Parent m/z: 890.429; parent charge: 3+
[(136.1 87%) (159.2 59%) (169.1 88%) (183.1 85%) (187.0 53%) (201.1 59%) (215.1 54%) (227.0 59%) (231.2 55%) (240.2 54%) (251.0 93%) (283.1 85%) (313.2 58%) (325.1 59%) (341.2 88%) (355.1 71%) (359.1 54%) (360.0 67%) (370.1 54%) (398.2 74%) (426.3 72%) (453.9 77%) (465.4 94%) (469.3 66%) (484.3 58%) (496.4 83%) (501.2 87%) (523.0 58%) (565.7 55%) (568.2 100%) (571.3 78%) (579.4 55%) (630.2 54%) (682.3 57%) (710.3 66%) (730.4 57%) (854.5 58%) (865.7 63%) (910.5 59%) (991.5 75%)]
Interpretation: no confident match

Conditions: organism=Mus musculus. Tandem mass spectra were obtained on Orbitrap Fusion Lumos. Fragment m/z values are accurate only to about 0.5.